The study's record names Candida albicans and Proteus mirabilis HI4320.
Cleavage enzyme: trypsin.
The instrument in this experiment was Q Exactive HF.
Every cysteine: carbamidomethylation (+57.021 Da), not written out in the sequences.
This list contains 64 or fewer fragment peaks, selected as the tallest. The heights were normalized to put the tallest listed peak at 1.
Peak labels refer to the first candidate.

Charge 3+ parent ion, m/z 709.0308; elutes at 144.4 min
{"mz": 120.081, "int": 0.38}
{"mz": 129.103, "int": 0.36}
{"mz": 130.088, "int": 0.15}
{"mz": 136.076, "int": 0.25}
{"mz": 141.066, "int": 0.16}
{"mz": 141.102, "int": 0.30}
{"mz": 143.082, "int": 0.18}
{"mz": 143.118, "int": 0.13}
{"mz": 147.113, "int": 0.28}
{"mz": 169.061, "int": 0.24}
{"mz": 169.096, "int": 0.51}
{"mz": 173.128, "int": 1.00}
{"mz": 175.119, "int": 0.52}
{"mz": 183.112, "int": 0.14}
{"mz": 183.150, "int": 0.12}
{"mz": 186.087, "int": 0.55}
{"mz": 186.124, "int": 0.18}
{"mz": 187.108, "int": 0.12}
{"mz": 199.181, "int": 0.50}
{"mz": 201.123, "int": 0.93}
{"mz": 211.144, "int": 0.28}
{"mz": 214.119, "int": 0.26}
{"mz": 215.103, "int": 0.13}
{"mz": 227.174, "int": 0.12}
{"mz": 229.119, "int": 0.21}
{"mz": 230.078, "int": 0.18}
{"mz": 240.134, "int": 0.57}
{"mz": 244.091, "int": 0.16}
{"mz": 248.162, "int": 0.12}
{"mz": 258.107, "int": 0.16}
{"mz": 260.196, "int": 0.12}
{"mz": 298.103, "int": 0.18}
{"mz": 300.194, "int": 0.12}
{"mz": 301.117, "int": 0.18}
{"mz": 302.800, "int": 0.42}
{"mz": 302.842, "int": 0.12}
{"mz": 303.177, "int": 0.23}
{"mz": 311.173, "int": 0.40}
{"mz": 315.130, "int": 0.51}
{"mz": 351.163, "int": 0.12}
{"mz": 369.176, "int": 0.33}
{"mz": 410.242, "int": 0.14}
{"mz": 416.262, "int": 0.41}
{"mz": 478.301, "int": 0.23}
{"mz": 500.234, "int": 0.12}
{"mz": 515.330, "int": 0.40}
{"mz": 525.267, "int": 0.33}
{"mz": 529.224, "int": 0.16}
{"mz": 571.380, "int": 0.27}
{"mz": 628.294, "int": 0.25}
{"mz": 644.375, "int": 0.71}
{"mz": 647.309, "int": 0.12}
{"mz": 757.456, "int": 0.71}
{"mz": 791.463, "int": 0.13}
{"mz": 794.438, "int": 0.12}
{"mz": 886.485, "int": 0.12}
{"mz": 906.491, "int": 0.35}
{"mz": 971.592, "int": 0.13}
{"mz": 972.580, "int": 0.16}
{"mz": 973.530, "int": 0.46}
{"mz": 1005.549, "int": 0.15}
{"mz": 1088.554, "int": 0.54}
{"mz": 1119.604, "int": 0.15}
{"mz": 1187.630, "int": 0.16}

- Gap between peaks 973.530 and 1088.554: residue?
  With a residue mass of 115.027, aspartate (D) matches the gap of 115.024.

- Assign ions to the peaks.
  169.061 b2-NH3 | 175.119 y1 | 186.087 b2 | 214.119 AAA internal | 240.134 PAA internal | 298.103 b3-NH3 | 303.177 y2 | 311.173 PAAA internal | 315.130 b3 | 410.242 PAAAV internal | 416.262 y3 | 515.330 y4 | 525.267 PAAAVD internal | 529.224 b5 | 628.294 b6 | 644.375 y5 | 757.456 y6 | 973.530 y8 | 1088.554 y9 | 1187.630 y10

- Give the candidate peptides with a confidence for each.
  ANEVDVPAAAVDSEIEVLQR
Certainty: confident, 99%
Lower-ranked matches: -

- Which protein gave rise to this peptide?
  Trigger factor (tig, B4EU52, Proteus mirabilis), residues 297 to 316.